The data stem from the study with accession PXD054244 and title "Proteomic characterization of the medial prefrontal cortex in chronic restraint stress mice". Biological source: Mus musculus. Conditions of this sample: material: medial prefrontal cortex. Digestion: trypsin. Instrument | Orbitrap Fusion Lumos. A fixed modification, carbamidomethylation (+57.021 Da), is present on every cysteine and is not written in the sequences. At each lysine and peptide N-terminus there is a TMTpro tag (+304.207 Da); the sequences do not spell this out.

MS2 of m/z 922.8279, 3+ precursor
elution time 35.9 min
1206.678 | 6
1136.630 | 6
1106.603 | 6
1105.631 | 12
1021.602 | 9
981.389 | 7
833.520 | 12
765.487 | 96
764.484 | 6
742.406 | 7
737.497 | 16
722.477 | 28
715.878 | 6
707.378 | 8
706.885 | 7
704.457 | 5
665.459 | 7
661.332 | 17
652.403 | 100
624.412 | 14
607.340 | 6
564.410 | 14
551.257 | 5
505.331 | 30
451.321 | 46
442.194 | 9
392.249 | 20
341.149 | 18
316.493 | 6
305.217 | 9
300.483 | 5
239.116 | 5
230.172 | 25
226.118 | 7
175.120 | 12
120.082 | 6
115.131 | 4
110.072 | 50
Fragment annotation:
H immonium: 110.072
F immonium: 120.082
internal PQ: 226.118
internal TH: 239.116
whole tag: 305.217
internal PQD: 341.149
b1: 392.249
internal PQDT: 442.194
y1: 451.321
b2: 505.331
y2: 564.410
a3: 624.412
b3: 652.403
y3: 665.459
y4-H2O: 704.457
b10-H2O(2+): 706.885
b10-NH3(2+): 707.378
b10(2+): 715.878
y4: 722.477
a4: 737.497
b11-H2O(2+): 742.406
b4: 765.487
y5-NH3: 833.520
y7: 1021.602
b7: 1105.631
y8: 1136.630
b8: 1206.678
Candidates, best first: {"SIFIPQDTHSAEDGNQGTIK": "near certain"}
PTMs: only the fixed ones
Monoisotopic mass: 2765.4481 Da
Explained intensity: 85%
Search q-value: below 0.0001
Source protein: Mitogen-activated protein kinase kinase kinase kinase 3 (Map4k3, Q99JP0)
Organism: Mus musculus
Residues whose order the peaks leave open: P5-D7, H9-S10, A11-E12, G14-Q16